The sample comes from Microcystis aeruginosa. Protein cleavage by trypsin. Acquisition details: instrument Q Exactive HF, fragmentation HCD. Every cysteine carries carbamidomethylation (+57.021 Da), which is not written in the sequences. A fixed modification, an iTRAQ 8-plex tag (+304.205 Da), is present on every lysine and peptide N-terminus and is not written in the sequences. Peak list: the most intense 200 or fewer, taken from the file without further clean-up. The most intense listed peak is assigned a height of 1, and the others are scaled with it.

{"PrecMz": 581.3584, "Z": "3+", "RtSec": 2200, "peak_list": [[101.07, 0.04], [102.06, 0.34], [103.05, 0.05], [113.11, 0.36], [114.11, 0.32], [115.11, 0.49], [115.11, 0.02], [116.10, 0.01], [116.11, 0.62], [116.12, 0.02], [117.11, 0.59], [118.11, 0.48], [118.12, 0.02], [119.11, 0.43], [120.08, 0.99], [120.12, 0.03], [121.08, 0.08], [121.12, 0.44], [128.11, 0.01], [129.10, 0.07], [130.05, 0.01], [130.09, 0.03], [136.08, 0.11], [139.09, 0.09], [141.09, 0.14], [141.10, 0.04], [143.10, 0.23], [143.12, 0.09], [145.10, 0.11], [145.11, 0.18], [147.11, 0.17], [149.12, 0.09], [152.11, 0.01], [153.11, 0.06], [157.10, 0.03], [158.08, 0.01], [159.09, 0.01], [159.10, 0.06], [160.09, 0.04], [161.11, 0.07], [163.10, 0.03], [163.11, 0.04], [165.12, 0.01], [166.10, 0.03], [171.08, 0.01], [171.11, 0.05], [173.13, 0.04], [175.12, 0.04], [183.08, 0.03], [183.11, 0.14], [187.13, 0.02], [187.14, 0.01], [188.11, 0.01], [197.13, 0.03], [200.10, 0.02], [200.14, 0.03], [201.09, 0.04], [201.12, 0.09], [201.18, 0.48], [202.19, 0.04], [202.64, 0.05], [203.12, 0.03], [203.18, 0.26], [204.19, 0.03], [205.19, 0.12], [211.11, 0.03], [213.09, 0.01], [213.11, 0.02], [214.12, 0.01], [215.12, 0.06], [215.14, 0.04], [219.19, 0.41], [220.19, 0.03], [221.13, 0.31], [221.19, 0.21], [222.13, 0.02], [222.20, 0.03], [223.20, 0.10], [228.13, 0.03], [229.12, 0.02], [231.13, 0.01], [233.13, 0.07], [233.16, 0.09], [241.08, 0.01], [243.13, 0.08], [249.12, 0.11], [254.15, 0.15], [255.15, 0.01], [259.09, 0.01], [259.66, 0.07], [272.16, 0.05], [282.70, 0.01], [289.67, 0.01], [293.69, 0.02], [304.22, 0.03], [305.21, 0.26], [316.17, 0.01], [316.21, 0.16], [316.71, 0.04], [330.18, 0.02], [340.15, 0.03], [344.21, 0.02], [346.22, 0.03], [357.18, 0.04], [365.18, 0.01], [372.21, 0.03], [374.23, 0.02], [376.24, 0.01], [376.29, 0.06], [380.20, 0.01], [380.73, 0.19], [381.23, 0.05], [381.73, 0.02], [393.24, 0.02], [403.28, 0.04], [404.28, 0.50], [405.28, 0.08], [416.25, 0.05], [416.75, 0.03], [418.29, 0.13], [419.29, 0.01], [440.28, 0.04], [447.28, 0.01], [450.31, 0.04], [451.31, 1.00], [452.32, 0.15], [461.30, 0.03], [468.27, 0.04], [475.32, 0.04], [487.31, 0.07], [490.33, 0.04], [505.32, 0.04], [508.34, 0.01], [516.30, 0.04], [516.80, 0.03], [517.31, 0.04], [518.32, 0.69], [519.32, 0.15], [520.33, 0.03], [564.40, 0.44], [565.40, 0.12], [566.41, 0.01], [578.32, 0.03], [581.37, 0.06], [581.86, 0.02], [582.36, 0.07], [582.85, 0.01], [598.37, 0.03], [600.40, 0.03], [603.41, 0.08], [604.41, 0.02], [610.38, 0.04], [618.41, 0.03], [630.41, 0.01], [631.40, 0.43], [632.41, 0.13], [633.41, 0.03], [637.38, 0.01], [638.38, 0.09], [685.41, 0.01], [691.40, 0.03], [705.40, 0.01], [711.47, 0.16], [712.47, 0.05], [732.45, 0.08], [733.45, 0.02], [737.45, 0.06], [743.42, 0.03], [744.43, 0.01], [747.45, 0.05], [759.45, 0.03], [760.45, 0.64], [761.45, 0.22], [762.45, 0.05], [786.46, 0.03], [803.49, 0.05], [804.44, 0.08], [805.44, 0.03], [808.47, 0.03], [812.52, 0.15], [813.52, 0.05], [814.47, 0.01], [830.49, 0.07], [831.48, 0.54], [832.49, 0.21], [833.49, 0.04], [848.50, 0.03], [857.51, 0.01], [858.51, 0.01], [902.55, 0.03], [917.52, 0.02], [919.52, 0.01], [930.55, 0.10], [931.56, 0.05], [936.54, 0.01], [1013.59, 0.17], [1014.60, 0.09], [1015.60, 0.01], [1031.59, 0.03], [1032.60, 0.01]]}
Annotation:
y1+: 451.31
y2+: 564.40
y2++: 282.70
y3+: 711.47
y4+: 812.52
b1+: 404.28
b2+: 518.32
b3+: 631.40
b4+: 760.45
b5+: 831.48
b6+: 930.55
b7+: 1031.59
b4-NH3+: 743.42
b7-H2O+: 1013.59
a1+: 376.29
a2+: 490.33
a3+: 603.41
a4+: 732.45
a5+: 803.49
int. AV-CO: 143.12
int. AV: 171.11
int. VT-CO: 173.13
int. EA-H2O: 183.08
int. VT-H2O: 183.11
int. NL-CO: 200.14
int. EA: 201.09
int. VT: 201.12
int. LE-CO: 215.14
int. TF-CO: 221.13
int. NL: 228.13
int. LE: 243.13
int. TF: 249.12
int. AVT-H2O: 254.15
int. AVT: 272.16
int. NLE: 357.18
Imm-E: 102.06
whole tag: 305.21
reporter ion: 113.11
reporter ion: 114.11
reporter ion: 115.11
reporter ion: 115.11
reporter ion: 116.10
reporter ion: 116.11
reporter ion: 116.12
reporter ion: 117.11
reporter ion: 118.11
reporter ion: 118.12
reporter ion: 119.11
reporter ion: 120.12
reporter ion: 121.12
int. TF-CO 13C: 222.13
int. AVT-H2O 13C: 255.15
b1+ 13C: 405.28
y1+ 13C: 452.32
b2+ 13C: 519.32
b2+ 13C2: 520.33
y2+ 13C: 565.40
y2+ 13C2: 566.41
a3+ 13C: 604.41
b3+ 13C: 632.41
b3+ 13C2: 633.41
y3+ 13C: 712.47
a4+ 13C: 733.45
b4-NH3+ 13C: 744.43
b4+ 13C: 761.45
b4+ 13C2: 762.45
y4+ 13C: 813.52
b5+ 13C: 832.49
b5+ 13C2: 833.49
b6+ 13C: 931.56
b7-H2O+ 13C: 1014.60
b7-H2O+ 13C2: 1015.60
Likeliest peptide: VNLEAVTFLK
Match probability: 99%
Mods: only the fixed ones
Elemental formula: C67[13C]14H136N18[15N]2O21
Share of listed intensity explained: 62%
Cleavages seen: 9 of 9
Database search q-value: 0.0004
Taxon: Microcystis aeruginosa
Residues the ladder does not order: none